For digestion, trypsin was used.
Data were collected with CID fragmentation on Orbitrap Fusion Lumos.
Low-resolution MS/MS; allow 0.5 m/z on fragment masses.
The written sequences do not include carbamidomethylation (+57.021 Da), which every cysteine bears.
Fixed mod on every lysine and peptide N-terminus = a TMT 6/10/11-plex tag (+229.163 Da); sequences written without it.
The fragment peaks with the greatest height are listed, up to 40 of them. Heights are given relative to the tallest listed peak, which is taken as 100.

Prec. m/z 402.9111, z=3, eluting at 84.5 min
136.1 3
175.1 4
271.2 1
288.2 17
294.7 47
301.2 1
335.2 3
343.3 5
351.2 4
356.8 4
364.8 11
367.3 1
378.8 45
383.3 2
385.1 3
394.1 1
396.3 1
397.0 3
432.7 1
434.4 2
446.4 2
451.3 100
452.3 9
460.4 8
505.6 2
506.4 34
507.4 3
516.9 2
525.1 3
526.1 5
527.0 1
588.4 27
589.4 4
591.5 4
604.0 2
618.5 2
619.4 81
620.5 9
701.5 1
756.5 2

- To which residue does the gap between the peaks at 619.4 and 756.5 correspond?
  The peaks are 137.1 apart, matching histidine (H) with residue mass 137.1.

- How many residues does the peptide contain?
  Peptide length = 7 residues.

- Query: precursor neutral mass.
  Result 1205.711 Da; calc: (m/z − 1.00728) × 3.

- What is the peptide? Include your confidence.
  1) LYLHYLR (prob. 0.99)

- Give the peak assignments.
  - 451.3: y3
- 619.4: b3
- 294.7: y4^2+
- 378.8: b4^2+
- 506.4: b2
- 588.4: y4
- 288.2: y2
- 452.3: y3 M+1
- 620.5: b3 M+1
- 460.4: b5^2+
- 343.3: b1
- 175.1: y1
- 589.4: y4 M+1
- 591.5: a3
- 351.2: y5^2+
- 397.0: precursor-18^3+
- 507.4: b2 M+1
- 136.1: immonium Y
- 756.5: b4
- 516.9: b6^2+
- 701.5: y5

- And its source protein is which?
  Pericentrin (PCNT, O95613), residues 3135 to 3141.

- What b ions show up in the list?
  b1, b2, b3, b4, b5 and b6.